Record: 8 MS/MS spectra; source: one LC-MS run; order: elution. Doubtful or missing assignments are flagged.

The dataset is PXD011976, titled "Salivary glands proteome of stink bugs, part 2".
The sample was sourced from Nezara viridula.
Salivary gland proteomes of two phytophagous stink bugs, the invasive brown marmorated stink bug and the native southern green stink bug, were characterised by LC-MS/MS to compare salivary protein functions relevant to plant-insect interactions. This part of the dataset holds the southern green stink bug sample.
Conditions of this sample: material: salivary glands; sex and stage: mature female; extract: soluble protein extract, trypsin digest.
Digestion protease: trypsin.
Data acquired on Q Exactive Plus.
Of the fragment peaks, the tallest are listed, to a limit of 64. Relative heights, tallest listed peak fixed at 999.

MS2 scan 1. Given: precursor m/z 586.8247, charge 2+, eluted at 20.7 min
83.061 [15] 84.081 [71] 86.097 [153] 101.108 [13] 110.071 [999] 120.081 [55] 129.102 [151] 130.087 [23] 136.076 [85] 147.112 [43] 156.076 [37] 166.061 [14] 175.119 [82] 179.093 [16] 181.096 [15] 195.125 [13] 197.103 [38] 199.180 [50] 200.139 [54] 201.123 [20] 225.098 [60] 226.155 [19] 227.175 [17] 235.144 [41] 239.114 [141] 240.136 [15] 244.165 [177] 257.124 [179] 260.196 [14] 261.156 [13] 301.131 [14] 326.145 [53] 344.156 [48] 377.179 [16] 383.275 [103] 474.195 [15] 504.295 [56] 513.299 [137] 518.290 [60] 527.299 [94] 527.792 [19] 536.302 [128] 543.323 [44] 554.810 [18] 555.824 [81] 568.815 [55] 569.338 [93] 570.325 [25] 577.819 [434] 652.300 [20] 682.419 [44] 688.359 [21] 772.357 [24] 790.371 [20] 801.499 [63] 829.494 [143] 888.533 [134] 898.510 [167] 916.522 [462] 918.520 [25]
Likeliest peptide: ILRPTTFSHT (secure)
Intensity explained: 68%
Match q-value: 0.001
Observed mass: 1171.635 Da
Ions assigned:
83.061 [15][none] 84.081 [71][none] 86.097 [153][immonium L/I] 101.108 [13][none] 110.071 [999][immonium H] 120.081 [55][immonium F] 129.102 [151][none] 130.087 [23][none] 136.076 [85][none] 147.112 [43][none] 156.076 [37][none] 166.061 [14][none] 175.119 [82][none] 179.093 [16][none] 181.096 [15][none] 195.125 [13][none] 197.103 [38][int. SH-CO] 199.180 [50][a2] 200.139 [54][none] 201.123 [20][none] 225.098 [60][int. SH] 226.155 [19][none] 227.175 [17][b2] 235.144 [41][none] 239.114 [141][y2-H2O] 240.136 [15][none] 244.165 [177][none] 257.124 [179][y2] 260.196 [14][none] 261.156 [13][none] 301.131 [14][none] 326.145 [53][y3-H2O] 344.156 [48][y3] 377.179 [16][none] 383.275 [103][b3] 474.195 [15][none] 504.295 [56][none] 513.299 [137][none] 518.290 [60][b9-H2O++] 527.299 [94][b9++] 527.792 [19][none] 536.302 [128][none] 543.323 [44][none] 554.810 [18][none] 555.824 [81][none] 568.815 [55][none] 569.338 [93][none] 570.325 [25][none] 577.819 [434][p-H2O++] 652.300 [20][none] 682.419 [44][b6] 688.359 [21][none] 772.357 [24][y7-H2O] 790.371 [20][y7] 801.499 [63][a7] 829.494 [143][b7] 888.533 [134][a8] 898.510 [167][b8-H2O] 916.522 [462][b8] 918.520 [25][none]

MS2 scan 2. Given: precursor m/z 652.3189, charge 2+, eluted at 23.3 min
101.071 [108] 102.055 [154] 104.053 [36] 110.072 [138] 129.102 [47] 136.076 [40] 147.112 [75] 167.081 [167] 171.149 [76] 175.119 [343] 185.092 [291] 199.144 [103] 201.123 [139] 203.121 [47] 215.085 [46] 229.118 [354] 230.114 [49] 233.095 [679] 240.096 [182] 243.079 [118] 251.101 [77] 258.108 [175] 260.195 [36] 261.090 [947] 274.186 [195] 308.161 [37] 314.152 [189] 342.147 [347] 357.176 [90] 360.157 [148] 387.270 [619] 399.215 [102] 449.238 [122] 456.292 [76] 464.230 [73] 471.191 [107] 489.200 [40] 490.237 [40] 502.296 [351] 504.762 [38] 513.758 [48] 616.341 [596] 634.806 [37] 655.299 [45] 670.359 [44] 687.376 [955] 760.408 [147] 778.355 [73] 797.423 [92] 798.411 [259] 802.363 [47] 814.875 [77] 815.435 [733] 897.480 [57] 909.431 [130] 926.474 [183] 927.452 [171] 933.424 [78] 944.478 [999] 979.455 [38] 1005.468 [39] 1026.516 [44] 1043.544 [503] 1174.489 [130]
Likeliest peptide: EMVEQANN[Deamidated]LVR (secure)
Intensity explained: 78%
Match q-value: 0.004
Observed mass: 1302.623 Da
Ions assigned:
101.071 [108][immonium Q] 102.055 [154][a1] 104.053 [36][immonium M] 110.072 [138][none] 129.102 [47][none] 136.076 [40][none] 147.112 [75][none] 167.081 [167][none] 171.149 [76][none] 175.119 [343][y1] 185.092 [291][none] 199.144 [103][none] 201.123 [139][int. VE-CO] 203.121 [47][none] 215.085 [46][none] 229.118 [354][int. VE] 230.114 [49][int. EQ-CO] 233.095 [679][a2] 240.096 [182][int. EQ-H2O] 243.079 [118][b2-H2O] 251.101 [77][none] 258.108 [175][int. EQ] 260.195 [36][none] 261.090 [947][b2] 274.186 [195][y2] 308.161 [37][none] 314.152 [189][none] 342.147 [347][b3-H2O] 357.176 [90][int. VEQ] 360.157 [148][b3] 387.270 [619][y3] 399.215 [102][none] 449.238 [122][none] 456.292 [76][none] 464.230 [73][y8-NH3++] 471.191 [107][b4-H2O] 489.200 [40][b4] 490.237 [40][none] 502.296 [351][y4] 504.762 [38][none] 513.758 [48][y9-NH3++] 616.341 [596][y5] 634.806 [37][none] 655.299 [45][none] 670.359 [44][none] 687.376 [955][y6] 760.408 [147][none] 778.355 [73][none] 797.423 [92][none] 798.411 [259][y7-NH3] 802.363 [47][none] 814.875 [77][none] 815.435 [733][y7] 897.480 [57][none] 909.431 [130][none] 926.474 [183][y8-H2O] 927.452 [171][y8-NH3] 933.424 [78][none] 944.478 [999][y8] 979.455 [38][none] 1005.468 [39][none] 1026.516 [44][y9-NH3] 1043.544 [503][y9] 1174.489 [130][none]

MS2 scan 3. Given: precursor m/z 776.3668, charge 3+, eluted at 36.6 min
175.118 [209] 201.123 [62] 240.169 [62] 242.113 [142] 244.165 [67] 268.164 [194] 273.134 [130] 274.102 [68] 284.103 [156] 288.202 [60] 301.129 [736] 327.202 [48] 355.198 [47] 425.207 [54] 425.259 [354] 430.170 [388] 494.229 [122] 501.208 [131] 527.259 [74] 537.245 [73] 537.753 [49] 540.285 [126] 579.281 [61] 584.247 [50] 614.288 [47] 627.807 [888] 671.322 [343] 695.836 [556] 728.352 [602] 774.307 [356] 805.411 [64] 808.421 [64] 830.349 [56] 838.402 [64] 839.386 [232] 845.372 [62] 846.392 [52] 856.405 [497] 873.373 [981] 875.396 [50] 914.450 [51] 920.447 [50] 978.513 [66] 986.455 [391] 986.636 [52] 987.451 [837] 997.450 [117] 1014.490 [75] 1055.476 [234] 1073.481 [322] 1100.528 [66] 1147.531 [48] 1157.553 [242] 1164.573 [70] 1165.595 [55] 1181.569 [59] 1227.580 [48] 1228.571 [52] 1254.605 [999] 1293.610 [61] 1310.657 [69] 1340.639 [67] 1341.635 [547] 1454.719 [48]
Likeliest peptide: YHEATGDVISPGLMQGMDHIR (secure)
Intensity explained: 84%
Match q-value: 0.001
Observed mass: 2326.079 Da
Ions assigned:
175.118 [209][y1] 201.123 [62][int. IS] 240.169 [62][none] 242.113 [142][int. SPG] 244.165 [67][none] 268.164 [194][int. PGL] 273.134 [130][a2] 274.102 [68][int. TGD] 284.103 [156][none] 288.202 [60][y2] 301.129 [736][b2] 327.202 [48][none] 355.198 [47][int. ISPG] 425.207 [54][none] 425.259 [354][y3] 430.170 [388][b3] 494.229 [122][y8++] 501.208 [131][b4] 527.259 [74][int. PGLMQ] 537.245 [73][b10++] 537.753 [49][none] 540.285 [126][y4] 579.281 [61][y10++] 584.247 [50][b5-H2O] 614.288 [47][b12++] 627.807 [888][y11++] 671.322 [343][y5] 695.836 [556][none] 728.352 [602][y6] 774.307 [356][b7] 805.411 [64][none] 808.421 [64][none] 830.349 [56][none] 838.402 [64][y7-H2O] 839.386 [232][y7-NH3] 845.372 [62][a8] 846.392 [52][none] 856.405 [497][y7] 873.373 [981][b8] 875.396 [50][none] 914.450 [51][none] 920.447 [50][none] 978.513 [66][none] 986.455 [391][b9] 986.636 [52][none] 987.451 [837][y8] 997.450 [117][none] 1014.490 [75][none] 1055.476 [234][b10-H2O] 1073.481 [322][b10] 1100.528 [66][y9] 1147.531 [48][none] 1157.553 [242][y10] 1164.573 [70][none] 1165.595 [55][none] 1181.569 [59][none] 1227.580 [48][b12] 1228.571 [52][none] 1254.605 [999][y11] 1293.610 [61][none] 1310.657 [69][none] 1340.639 [67][b13] 1341.635 [547][y12] 1454.719 [48][y13]

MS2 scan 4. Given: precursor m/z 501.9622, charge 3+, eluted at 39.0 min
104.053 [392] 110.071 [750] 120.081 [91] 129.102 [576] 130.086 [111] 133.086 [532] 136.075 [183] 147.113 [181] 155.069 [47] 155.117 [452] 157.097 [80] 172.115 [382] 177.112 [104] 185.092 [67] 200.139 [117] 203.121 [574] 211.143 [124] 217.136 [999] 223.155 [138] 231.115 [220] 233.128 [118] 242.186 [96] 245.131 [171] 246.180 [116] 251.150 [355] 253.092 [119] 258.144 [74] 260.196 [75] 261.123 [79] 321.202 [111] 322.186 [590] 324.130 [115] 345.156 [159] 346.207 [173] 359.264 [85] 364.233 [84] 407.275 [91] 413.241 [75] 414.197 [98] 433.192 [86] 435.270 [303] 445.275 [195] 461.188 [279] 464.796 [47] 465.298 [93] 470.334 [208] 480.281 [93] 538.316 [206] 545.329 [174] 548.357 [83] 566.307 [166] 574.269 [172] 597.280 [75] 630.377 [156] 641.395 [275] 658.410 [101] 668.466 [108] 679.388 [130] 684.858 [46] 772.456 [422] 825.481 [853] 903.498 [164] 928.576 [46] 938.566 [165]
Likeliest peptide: DHAHIPYVVPLLK picked at isotope +2 (favoured)
Observed mass: 1502.865 Da (M+2 peak)
Ions assigned:
104.053 [392][none] 110.071 [750][immonium H] 120.081 [91][none] 129.102 [576][y1-H2O] 130.086 [111][y1-NH3] 133.086 [532][none] 136.075 [183][immonium Y] 147.113 [181][y1] 155.069 [47][none] 155.117 [452][none] 157.097 [80][none] 172.115 [382][none] 177.112 [104][none] 185.092 [67][none] 200.139 [117][none] 203.121 [574][none] 211.143 [124][none] 217.136 [999][none] 223.155 [138][none] 231.115 [220][none] 233.128 [118][none] 242.186 [96][y2-H2O] 245.131 [171][none] 246.180 [116][none] 251.150 [355][none] 253.092 [119][b2] 258.144 [74][none] 260.196 [75][y2] 261.123 [79][none] 321.202 [111][none] 322.186 [590][none] 324.130 [115][b3] 345.156 [159][none] 346.207 [173][none] 359.264 [85][none] 364.233 [84][none] 407.275 [91][none] 413.241 [75][none] 414.197 [98][none] 433.192 [86][a4] 435.270 [303][none] 445.275 [195][none] 461.188 [279][b4] 464.796 [47][y8++] 465.298 [93][y8++ isotope] 470.334 [208][y4] 480.281 [93][none] 538.316 [206][none] 545.329 [174][none] 548.357 [83][none] 566.307 [166][none] 574.269 [172][b5] 597.280 [75][none] 630.377 [156][none] 641.395 [275][none] 658.410 [101][none] 668.466 [108][y6] 679.388 [130][none] 684.858 [46][none] 772.456 [422][none] 825.481 [853][none] 903.498 [164][none] 928.576 [46][y8] 938.566 [165][none]

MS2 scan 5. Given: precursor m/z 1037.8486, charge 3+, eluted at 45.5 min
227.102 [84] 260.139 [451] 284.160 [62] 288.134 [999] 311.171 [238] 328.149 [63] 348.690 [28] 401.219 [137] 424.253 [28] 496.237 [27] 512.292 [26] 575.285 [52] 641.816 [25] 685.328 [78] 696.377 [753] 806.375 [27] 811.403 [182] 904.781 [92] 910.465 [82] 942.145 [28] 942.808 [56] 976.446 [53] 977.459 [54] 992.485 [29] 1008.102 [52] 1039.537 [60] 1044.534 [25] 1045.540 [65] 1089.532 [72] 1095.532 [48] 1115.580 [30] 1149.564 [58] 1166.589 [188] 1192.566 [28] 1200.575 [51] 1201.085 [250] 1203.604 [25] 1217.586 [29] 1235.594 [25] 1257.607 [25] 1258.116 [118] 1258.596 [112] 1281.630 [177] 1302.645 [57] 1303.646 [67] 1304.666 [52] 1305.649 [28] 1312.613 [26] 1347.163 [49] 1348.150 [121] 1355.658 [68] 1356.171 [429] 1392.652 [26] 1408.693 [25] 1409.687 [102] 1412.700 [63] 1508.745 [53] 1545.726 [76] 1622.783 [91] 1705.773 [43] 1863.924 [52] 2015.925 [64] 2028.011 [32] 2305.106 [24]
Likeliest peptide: TWLPVNPNYYQLNVQN[Deamidated]QQVDPSSHLR (secure)
Intensity explained: 70%
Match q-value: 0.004
Observed mass: 3110.524 Da
Ions assigned:
227.102 [84][none] 260.139 [451][a2] 284.160 [62][none] 288.134 [999][b2] 311.171 [238][int. PVN] 328.149 [63][none] 348.690 [28][y6++] 401.219 [137][b3] 424.253 [28][int. LPVN] 496.237 [27][none] 512.292 [26][y4] 575.285 [52][y10-NH3++] 641.816 [25][none] 685.328 [78][int. PVNPNY] 696.377 [753][y6] 806.375 [27][none] 811.403 [182][y7] 904.781 [92][none] 910.465 [82][y8] 942.145 [28][none] 942.808 [56][none] 976.446 [53][none] 977.459 [54][none] 992.485 [29][none] 1008.102 [52][none] 1039.537 [60][none] 1044.534 [25][none] 1045.540 [65][none] 1089.532 [72][none] 1095.532 [48][y18++] 1115.580 [30][none] 1149.564 [58][y10-NH3] 1166.589 [188][y10] 1192.566 [28][y20-NH3++] 1200.575 [51][none] 1201.085 [250][y20++] 1203.604 [25][none] 1217.586 [29][none] 1235.594 [25][none] 1257.607 [25][none] 1258.116 [118][none] 1258.596 [112][none] 1281.630 [177][y11] 1302.645 [57][none] 1303.646 [67][none] 1304.666 [52][none] 1305.649 [28][none] 1312.613 [26][none] 1347.163 [49][y23-H2O++] 1348.150 [121][none] 1355.658 [68][none] 1356.171 [429][y23++] 1392.652 [26][y12-NH3] 1408.693 [25][none] 1409.687 [102][y12] 1412.700 [63][y24++] 1508.745 [53][y13] 1545.726 [76][none] 1622.783 [91][y14] 1705.773 [43][none] 1863.924 [52][y16] 2015.925 [64][none] 2028.011 [32][none] 2305.106 [24][none]

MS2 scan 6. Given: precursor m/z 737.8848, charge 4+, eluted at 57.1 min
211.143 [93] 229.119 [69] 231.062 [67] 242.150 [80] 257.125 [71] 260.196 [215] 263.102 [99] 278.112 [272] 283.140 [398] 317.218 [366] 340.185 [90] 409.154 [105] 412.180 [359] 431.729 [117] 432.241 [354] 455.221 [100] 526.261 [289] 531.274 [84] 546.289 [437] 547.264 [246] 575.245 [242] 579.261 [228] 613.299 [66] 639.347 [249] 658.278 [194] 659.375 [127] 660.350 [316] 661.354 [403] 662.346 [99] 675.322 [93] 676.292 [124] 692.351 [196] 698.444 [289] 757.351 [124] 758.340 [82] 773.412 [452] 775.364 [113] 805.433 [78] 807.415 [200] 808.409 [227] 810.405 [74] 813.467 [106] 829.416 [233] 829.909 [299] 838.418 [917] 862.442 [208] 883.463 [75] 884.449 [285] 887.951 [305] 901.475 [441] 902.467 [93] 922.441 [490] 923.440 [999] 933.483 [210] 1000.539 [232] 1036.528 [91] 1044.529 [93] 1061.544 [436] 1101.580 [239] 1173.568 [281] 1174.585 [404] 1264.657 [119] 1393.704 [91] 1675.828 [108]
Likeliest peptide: YNMVAILGAAGIVPGQEYTVQNINN[Deamidated]GIK (secure)
Intensity explained: 57%
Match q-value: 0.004
Observed mass: 2947.510 Da
Ions assigned:
211.143 [93][none] 229.119 [69][none] 231.062 [67][none] 242.150 [80][int. LGA] 257.125 [71][int. GAAG] 260.196 [215][y2] 263.102 [99][none] 278.112 [272][b2] 283.140 [398][int. PGQ] 317.218 [366][y3] 340.185 [90][none] 409.154 [105][b3] 412.180 [359][int. PGQE] 431.729 [117][none] 432.241 [354][y4] 455.221 [100][none] 526.261 [289][none] 531.274 [84][none] 546.289 [437][y5] 547.264 [246][none] 575.245 [242][int. PGQEY] 579.261 [228][b5] 613.299 [66][none] 639.347 [249][none] 658.278 [194][none] 659.375 [127][y6] 660.350 [316][none] 661.354 [403][none] 662.346 [99][none] 675.322 [93][b6-NH3] 676.292 [124][int. PGQEYT] 692.351 [196][b6] 698.444 [289][none] 757.351 [124][none] 758.340 [82][none] 773.412 [452][y7] 775.364 [113][none] 805.433 [78][b7] 807.415 [200][none] 808.409 [227][none] 810.405 [74][none] 813.467 [106][none] 829.416 [233][y15-H2O++] 829.909 [299][y15-NH3++] 838.418 [917][y15++] 862.442 [208][b8] 883.463 [75][none] 884.449 [285][y8-NH3] 887.951 [305][y16++] 901.475 [441][y8] 902.467 [93][none] 922.441 [490][none] 923.440 [999][none] 933.483 [210][b9] 1000.539 [232][y9] 1036.528 [91][none] 1044.529 [93][b11-NH3] 1061.544 [436][b11] 1101.580 [239][y10] 1173.568 [281][none] 1174.585 [404][none] 1264.657 [119][y11] 1393.704 [91][y12] 1675.828 [108][y15]

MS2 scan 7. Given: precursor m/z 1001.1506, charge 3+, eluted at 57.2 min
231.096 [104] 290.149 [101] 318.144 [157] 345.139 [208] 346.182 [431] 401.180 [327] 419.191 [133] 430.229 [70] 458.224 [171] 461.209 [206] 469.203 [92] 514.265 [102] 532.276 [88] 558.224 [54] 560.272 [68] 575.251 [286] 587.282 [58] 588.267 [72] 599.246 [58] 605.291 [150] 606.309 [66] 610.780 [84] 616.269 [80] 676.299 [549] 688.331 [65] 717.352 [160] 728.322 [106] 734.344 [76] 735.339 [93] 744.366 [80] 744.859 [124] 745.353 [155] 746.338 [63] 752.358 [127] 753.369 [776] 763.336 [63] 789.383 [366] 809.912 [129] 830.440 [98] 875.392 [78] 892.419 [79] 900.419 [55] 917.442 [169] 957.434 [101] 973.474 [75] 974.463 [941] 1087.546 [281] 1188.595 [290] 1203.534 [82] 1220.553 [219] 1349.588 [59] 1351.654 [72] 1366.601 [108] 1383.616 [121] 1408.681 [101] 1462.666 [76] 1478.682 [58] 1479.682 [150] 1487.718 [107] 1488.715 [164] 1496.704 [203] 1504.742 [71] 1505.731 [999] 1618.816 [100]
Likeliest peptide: TENLFFGPENAYLPGYTLGQLTNN[Deamidated]GNR (probable)
Intensity explained: 81%
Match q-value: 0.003
Observed mass: 3000.430 Da
Ions assigned:
231.096 [104][b2] 290.149 [101][none] 318.144 [157][int. PGY] 345.139 [208][b3] 346.182 [431][y3] 401.180 [327][none] 419.191 [133][int. PGYT] 430.229 [70][a4] 458.224 [171][b4] 461.209 [206][y4] 469.203 [92][none] 514.265 [102][none] 532.276 [88][int. PGYTL] 558.224 [54][y5-NH3] 560.272 [68][none] 575.251 [286][y5] 587.282 [58][b5-H2O] 588.267 [72][b5-NH3] 599.246 [58][none] 605.291 [150][b5] 606.309 [66][none] 610.780 [84][none] 616.269 [80][none] 676.299 [549][y6] 688.331 [65][int. PENAYL] 717.352 [160][none] 728.322 [106][none] 734.344 [76][b6-H2O] 735.339 [93][b6-NH3] 744.366 [80][y14-H2O++] 744.859 [124][y14-NH3++] 745.353 [155][none] 746.338 [63][none] 752.358 [127][b6] 753.369 [776][y14++] 763.336 [63][none] 789.383 [366][y7] 809.912 [129][y15++] 830.440 [98][none] 875.392 [78][none] 892.419 [79][none] 900.419 [55][y8-NH3] 917.442 [169][y8] 957.434 [101][y9-NH3] 973.474 [75][none] 974.463 [941][y9] 1087.546 [281][y10] 1188.595 [290][y11] 1203.534 [82][b11-NH3] 1220.553 [219][b11] 1349.588 [59][none] 1351.654 [72][y12] 1366.601 [108][b12-NH3] 1383.616 [121][b12] 1408.681 [101][y13] 1462.666 [76][none] 1478.682 [58][b13-H2O] 1479.682 [150][b13-NH3] 1487.718 [107][y14-H2O] 1488.715 [164][y14-NH3] 1496.704 [203][b13] 1504.742 [71][none] 1505.731 [999][y14] 1618.816 [100][y15]

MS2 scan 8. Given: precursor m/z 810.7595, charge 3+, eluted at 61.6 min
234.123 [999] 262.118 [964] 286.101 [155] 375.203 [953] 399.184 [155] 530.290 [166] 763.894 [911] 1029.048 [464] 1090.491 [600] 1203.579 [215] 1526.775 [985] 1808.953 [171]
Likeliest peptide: NFILSESLPLLIEFN[Deamidated]HESAQK (favoured)
Observed mass: 2429.257 Da
Ions assigned:
234.123 [999][a2] 262.118 [964][b2] 286.101 [155][none] 375.203 [953][b3] 399.184 [155][none] 530.290 [166][none] 763.894 [911][y13++] 1029.048 [464][none] 1090.491 [600][y9] 1203.579 [215][y10] 1526.775 [985][y13] 1808.953 [171][none]